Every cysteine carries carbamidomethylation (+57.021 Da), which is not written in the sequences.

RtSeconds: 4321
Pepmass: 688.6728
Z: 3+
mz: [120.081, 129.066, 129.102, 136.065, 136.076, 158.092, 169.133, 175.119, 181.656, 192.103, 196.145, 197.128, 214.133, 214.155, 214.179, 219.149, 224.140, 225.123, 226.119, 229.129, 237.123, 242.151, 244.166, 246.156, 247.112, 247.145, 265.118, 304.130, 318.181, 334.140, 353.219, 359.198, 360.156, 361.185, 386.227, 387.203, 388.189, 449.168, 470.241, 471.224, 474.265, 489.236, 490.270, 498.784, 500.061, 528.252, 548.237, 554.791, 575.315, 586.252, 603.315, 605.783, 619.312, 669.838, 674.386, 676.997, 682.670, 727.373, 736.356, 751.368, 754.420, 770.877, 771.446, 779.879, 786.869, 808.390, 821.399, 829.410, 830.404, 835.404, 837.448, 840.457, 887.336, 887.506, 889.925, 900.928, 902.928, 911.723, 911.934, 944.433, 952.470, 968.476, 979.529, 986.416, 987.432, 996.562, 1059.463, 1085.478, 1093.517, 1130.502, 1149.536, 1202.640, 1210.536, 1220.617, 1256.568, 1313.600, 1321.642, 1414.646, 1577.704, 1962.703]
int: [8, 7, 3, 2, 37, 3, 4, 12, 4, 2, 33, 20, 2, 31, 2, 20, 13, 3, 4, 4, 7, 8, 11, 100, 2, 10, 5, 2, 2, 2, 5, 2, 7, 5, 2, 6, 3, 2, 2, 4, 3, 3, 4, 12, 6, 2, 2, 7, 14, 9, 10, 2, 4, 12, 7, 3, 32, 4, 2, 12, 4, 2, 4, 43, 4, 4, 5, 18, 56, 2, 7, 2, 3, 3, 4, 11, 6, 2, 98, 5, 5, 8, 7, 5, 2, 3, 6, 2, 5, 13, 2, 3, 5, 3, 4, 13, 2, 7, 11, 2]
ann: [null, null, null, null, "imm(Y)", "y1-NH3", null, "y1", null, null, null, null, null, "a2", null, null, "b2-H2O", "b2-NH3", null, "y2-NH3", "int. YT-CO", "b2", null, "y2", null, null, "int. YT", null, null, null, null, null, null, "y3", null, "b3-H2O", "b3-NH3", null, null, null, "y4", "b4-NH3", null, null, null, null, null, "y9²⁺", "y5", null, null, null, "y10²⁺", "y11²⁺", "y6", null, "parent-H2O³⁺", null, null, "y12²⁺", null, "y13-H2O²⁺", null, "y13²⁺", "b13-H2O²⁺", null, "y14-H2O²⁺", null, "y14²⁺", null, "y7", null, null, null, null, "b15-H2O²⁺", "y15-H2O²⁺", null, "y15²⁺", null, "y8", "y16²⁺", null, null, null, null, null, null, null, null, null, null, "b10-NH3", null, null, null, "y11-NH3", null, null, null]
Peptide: QIYTGYTERDYVTIDAR
Probability correct: 0.99
Modified residues: none
Precursor mass error: +0.3 ppm
Explained intensity: 62%
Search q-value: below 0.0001
Protein: Citrate synthase 1 (gltA2, P9WPD5)
Residues: 415-431
Species: Mycobacterium tuberculosis
Measured neutral mass: 2062.997 Da
Residues the ladder does not order: none
Probably co-isolated: VFADDPEPFDPK [z=2] - 244.166 y2, 247.145 b2, 318.181 b3, 548.237 b5, 603.315 y5, 829.410 y7, 944.433 y8, 1059.463 y9, 1130.502 y10

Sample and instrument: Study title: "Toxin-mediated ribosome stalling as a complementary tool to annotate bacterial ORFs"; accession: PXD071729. The sample originates from Mycobacterium tuberculosis H37Rv. Enzyme used for proteolysis: trypsin. Source instrument: Orbitrap Eclipse.